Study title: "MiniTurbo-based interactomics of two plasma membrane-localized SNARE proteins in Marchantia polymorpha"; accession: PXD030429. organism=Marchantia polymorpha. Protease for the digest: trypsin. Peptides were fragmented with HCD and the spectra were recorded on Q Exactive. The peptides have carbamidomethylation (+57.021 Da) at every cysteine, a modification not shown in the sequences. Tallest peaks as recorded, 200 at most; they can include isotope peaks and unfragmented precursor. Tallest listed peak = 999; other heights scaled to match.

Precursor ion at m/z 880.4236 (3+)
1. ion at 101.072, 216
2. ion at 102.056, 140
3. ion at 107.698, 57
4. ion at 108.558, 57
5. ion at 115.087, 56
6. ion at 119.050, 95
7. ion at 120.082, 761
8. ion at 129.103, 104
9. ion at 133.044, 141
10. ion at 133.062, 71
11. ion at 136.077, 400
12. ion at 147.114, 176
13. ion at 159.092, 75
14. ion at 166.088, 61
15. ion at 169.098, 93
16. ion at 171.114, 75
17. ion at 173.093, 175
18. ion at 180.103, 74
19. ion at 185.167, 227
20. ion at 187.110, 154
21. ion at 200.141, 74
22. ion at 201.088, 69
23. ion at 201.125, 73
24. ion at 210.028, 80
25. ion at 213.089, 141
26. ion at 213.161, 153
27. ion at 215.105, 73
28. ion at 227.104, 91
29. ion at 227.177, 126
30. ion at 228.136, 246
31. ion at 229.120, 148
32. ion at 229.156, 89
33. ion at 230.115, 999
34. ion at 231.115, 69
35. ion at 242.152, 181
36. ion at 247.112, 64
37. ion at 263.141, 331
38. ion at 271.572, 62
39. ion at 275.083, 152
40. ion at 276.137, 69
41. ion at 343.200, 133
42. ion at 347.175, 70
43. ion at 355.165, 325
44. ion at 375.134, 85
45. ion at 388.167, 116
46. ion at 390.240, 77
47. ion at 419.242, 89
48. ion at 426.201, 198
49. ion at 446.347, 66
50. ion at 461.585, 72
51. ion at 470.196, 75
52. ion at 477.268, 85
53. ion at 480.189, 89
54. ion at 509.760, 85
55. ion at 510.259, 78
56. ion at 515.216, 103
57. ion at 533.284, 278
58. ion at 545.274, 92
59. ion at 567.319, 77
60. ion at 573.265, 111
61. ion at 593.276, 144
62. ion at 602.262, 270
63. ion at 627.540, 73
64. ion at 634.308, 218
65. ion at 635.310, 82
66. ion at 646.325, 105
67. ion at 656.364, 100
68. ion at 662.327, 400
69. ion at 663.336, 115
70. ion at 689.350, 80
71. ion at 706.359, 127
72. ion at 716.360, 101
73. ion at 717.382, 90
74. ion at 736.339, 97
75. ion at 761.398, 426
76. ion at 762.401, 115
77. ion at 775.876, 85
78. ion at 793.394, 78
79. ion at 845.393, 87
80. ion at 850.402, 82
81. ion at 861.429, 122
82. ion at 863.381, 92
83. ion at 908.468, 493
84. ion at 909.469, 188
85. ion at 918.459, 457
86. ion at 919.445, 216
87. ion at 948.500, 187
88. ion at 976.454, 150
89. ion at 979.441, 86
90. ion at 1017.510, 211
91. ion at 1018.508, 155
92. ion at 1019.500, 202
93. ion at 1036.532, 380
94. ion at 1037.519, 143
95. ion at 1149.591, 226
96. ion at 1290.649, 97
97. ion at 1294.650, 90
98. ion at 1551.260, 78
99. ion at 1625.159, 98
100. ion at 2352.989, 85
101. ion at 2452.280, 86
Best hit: DVCNLFNINADDVIQFVENRPF
Match confidence: near certain
Other possibilities: none found
PTMs: only the fixed ones
Mass error: +0.1 ppm
Cleavages seen: 14 of 21
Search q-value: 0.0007
Protein match: UDP-glucose 4,6-dehydratase (AXG93_4666s1170, A0A176W4M3)
Position in protein: 269-290
Organism: Marchantia polymorpha
Precursor neutral mass: 2638.249 Da
Peptide ends: one end was not made by the enzyme
Stretches of unproven order: D1-V2, N4-L5, F6-N7, N9-V13
Peak labels:
101.072	imm(Q)
102.056	imm(E)
120.082	imm(F)
133.044	imm(C(cam))
166.088	y1
187.110	a2
215.105	b2
263.141	y2
375.134	b3
388.167	int(CNL)
419.242	y3
509.760	y8-H2O^2
510.259	y8-H2O^2 isotope
533.284	y4
602.262	b5
662.327	y5
663.336	y5 isotope
761.398	y6
762.401	y6 isotope
863.381	b7
908.468	y7
909.469	y7 isotope
976.454	b8
1019.500	y17^2
1036.532	y8
1149.591	y9